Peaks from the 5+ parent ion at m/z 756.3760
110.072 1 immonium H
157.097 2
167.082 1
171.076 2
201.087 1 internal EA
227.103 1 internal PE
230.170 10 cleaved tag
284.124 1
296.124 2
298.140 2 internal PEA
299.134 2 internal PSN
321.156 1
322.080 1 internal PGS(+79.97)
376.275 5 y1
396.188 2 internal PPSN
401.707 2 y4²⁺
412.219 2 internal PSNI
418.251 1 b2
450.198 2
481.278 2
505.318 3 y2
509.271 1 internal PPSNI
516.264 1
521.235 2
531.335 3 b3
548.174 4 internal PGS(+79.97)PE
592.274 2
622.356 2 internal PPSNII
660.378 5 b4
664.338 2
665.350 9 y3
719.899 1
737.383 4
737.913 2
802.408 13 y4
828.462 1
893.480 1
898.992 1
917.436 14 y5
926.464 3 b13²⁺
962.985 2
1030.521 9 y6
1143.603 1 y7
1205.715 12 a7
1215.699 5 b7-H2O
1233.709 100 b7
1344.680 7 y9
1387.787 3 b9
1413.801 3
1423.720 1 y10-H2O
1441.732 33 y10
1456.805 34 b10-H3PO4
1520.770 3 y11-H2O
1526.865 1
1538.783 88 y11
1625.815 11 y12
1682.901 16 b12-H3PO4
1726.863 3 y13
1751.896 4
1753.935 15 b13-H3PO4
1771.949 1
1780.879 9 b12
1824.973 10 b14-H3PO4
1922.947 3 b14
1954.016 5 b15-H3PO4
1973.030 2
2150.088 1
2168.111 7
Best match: (+229.16)-STLESEK(+229.16)PGS(+79.97)PEAAETSPPSNIIDHC(+57.02)EK(+229.16) 0.98
Theoretical neutral mass: 3776.8425 Da
Explained intensity: 90%
Cleavages seen: 20 of 27
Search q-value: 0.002
From protein: Remodeling and spacing factor 1 (RSF1, Q96T23)
Residues: 613-640
Order not shown by the fragments: S1-T2, S5-K7, P8-G9, S10-E12, S20-N21

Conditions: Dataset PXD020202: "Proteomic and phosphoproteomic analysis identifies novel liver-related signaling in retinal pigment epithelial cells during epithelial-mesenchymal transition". The origin of the sample is Homo sapiens. Conditions of this sample: strain: hiPSC-derived retinal pigment epithelium (from IMR-90 fibroblast iPSCs); material: cells. Proteins were subjected to digestion with trypsin. Mass spectrometer: Q Exactive. These are deconvoluted peaks, so an ion of higher charge, the precursor included, can appear at its 1+ m/z.